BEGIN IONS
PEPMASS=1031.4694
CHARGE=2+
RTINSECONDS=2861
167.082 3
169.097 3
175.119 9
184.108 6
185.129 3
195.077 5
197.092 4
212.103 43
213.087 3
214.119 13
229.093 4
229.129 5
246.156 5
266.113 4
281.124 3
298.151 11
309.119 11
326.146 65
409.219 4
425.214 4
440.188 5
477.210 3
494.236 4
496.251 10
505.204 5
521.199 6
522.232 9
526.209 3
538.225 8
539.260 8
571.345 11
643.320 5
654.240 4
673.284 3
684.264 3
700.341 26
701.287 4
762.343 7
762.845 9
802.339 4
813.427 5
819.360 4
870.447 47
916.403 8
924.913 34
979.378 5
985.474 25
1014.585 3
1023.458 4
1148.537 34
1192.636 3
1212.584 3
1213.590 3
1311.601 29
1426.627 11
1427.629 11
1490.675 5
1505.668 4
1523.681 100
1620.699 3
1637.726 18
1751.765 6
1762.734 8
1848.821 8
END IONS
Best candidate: VNPNNPDYYDGLGFSYAR, firm
Modifications: none
Precursor mass error: +0.7 ppm
Share of listed intensity explained: 83%
Source protein: Slr2048 protein (slr2048, P73091)
Observed mass: 2060.924 Da
Residues whose order the peaks leave open: V1-N2
Ion assignments: y1 +R 175.119 | y2 +A 246.156 | y3 +Y 409.219 | y4 +S 496.251 | y5 +F 643.320 | y6 +G 700.341 | y7 +L 813.427 | y8 +G 870.447 | y9 +D 985.474 | y10 +Y 1148.537 | y11 +Y 1311.601 | y12 +D 1426.627 | y13 +P 1523.681 | y13++ 762.343 | y14 +N 1637.726 | y14++ 819.360 | y15 +N 1751.765 | y16 +P 1848.821 | y16++ 924.913 | b2 +VN 214.119 | b4 +PN 425.214 | b5 +N 539.260 | y2-NH3 229.129 | y13-H2O 1505.668 | y14-NH3 1620.699 | y16-NH3++ 916.403 | b2-NH3 197.092 | b5-NH3 522.232 | internal-NP-CO 184.108 | internal-NP 212.103 | internal-PD 213.087 | internal-NN 229.093 | internal-NPN 326.146 | internal-NPNN 440.188 | internal-PNNPD 538.225 | internal-PDYYD 654.240 | internal-PNNPDY 701.287 | y13++ M+1 762.845 | y12 M+1 1427.629

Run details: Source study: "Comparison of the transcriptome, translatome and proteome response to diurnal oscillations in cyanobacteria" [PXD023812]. Organism(s): Synechocystis sp. PCC 6803 substr. GT-I. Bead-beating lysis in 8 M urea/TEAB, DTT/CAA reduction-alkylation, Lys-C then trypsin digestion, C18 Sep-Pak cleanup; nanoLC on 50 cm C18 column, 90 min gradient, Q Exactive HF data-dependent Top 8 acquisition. Cleavage enzyme: trypsin. Mass spectrometer Q Exactive HF, fragmentation HCD.